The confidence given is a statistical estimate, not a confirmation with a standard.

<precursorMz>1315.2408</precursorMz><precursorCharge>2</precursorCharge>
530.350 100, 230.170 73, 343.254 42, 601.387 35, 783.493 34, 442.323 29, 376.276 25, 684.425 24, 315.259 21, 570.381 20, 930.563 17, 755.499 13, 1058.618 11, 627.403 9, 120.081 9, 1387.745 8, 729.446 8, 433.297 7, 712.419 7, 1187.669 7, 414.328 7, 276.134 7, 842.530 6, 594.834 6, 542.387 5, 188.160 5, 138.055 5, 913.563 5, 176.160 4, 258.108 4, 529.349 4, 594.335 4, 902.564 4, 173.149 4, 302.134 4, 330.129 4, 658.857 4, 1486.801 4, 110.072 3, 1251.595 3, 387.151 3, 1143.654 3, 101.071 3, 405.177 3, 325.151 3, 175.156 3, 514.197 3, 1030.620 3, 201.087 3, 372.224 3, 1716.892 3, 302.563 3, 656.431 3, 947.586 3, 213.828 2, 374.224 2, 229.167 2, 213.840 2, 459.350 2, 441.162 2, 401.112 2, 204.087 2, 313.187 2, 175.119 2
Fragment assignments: 101.071 (imm Q); 120.081 (imm F); 201.087 (int EA); 230.170 (intact tag); 258.108 (int QE); 276.134 (int FQ); 302.134 (int TEA); 313.187 (int ALQ); 315.259 (a1+); 330.129 (int EEA); 343.254 (b1+); 376.276 (y1+); 387.151 (int QEE); 405.177 (int FQE); 414.328 (a2+); 433.297 (y2+); 442.323 (b2+); 530.350 (y3+); 542.387 (a3+); 570.381 (b3+); 601.387 (y4+); 627.403 (b4+); 656.431 (a5+); 684.425 (b5+); 712.419 (y5-NH3+); 729.446 (y5+); 755.499 (a6+); 783.493 (b6+); 842.530 (y6+); 902.564 (a7+); 913.563 (y7+); 930.563 (b7+); 1030.620 (a8+); 1058.618 (b8+); 1143.654 (y9+); 1187.669 (b9+); 1387.745 (b11+); 1486.801 (b12+); 1716.892 (b14+)
Candidate: [+229.1629]-LVQGGVFQEEAVTEALQAPGK[+229.1629] [0.99]
Formula: C112[13C]8H195N27[15N]2O36
Theoretical neutral mass: 2628.4529 Da
Error: +5.4 ppm
Intensity explained: 88%
Backbone bonds with an ion: 18 of 20
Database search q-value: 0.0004
Protein match: 5-oxoprolinase (Oplah, Q8K010)
Protein's organism: Mus musculus
Measured neutral mass: 2628.467 Da
Order not fixed by the main ion series: E10-A11, T13-E14

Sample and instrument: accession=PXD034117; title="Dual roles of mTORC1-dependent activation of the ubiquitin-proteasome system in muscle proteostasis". The sample was sourced from Mus musculus. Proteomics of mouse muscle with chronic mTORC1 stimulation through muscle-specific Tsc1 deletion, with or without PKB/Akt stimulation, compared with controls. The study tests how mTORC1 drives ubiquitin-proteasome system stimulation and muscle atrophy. The proteins were cleaved with trypsin. Instrument | Q Exactive HF.